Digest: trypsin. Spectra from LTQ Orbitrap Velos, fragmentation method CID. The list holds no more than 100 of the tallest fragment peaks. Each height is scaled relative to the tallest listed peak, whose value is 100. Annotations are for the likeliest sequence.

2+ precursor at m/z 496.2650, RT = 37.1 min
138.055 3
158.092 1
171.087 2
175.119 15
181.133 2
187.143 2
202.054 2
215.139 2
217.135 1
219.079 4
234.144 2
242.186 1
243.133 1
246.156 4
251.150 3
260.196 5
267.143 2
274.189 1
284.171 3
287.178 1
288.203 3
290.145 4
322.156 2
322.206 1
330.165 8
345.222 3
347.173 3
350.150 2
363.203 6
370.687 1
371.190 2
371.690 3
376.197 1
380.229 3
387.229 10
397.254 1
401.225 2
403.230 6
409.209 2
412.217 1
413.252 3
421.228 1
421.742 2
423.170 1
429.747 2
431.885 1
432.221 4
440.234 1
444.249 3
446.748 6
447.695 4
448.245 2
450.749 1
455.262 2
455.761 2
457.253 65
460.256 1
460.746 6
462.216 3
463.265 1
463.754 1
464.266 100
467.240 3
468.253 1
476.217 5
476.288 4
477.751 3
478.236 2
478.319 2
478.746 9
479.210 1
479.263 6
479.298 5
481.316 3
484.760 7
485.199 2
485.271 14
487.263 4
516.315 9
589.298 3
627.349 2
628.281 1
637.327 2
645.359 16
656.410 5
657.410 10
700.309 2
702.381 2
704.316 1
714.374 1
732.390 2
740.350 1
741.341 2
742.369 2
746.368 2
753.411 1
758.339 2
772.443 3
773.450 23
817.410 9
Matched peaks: y1 +R (175.12) | y2 +D (290.15) | y3 +L (403.23) | y4 +L (516.32) | y5 +E (645.36) | y6 +K (773.45) | y6++ (387.23) | y7++ +M(ox) (460.75) | b2 +AM(ox) (219.08) | b3 +K (347.17) | b4 +E (476.22) | b5 +L (589.30) | b6 +L (702.38) | b7 +D (817.41) | b7++ (409.21) | y1-NH3 (158.09) | y5-H2O (627.35) | b4-CH4SO (412.22) | b7-CH4SO (753.41) | p-CH4SO++ (464.27) | p-H2O++ (487.26)
Peptide matches:
  AM(ox)KELLDR, near certain, 99%
Chemical formula: C41H74N12O14S; Calculated mass: 990.5168 Da; Intensity explained: 44%; Backbone bonds with an ion: 7 of 7; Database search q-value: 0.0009; Observed mass: 990.515 Da